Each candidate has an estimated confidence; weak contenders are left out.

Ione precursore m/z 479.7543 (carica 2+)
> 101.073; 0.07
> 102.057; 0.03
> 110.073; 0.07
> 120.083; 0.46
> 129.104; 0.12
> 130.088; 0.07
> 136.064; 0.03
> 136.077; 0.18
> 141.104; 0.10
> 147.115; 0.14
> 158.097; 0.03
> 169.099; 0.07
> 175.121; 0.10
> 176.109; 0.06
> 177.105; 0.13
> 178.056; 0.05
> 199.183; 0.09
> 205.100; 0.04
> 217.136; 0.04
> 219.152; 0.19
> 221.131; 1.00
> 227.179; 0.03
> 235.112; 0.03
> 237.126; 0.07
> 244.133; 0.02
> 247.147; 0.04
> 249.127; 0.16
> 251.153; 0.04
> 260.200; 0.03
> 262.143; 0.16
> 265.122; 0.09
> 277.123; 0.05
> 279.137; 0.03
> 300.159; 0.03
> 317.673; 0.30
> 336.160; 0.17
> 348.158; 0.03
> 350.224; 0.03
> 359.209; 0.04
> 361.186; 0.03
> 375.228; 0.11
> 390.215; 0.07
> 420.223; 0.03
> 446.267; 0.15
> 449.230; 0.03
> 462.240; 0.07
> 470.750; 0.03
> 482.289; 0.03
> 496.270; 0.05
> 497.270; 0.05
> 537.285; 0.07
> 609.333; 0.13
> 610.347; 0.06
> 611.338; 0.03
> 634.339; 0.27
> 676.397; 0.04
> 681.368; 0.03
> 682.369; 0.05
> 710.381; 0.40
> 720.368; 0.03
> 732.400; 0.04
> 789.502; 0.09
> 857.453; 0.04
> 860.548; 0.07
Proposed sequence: TFTYALDK (confidence 99%)
PTMs: none
Chemical formula: C45H67N9O14
Error: +13.9 ppm
Share of listed intensity explained: 56%
Precursor neutral mass: 957.494 Da
Order not fixed by the main ion series: none
Ion assignments:
147.115: y1
262.143: y2
375.228: y3
446.267: y4
609.333: y5
710.381: y6
857.453: y7
249.127: b2
129.104: y1-H2O
130.088: y1-NH3
244.133: y2-H2O
420.223: y7-H2O++
221.131: a2
470.750: parent-H2O++
235.112: internal YA
237.126: internal TY-CO
265.122: internal TY
300.159: internal ALD
336.160: internal TYA
120.083: immonium F
136.077: immonium Y

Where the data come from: Recorded for this sample: material: bacterial cells; medium: meat simulation medium; time: exponential growth phase. Digestion of the proteins employed trypsin. Spectra were recorded on Q Exactive HF-X using HCD fragmentation.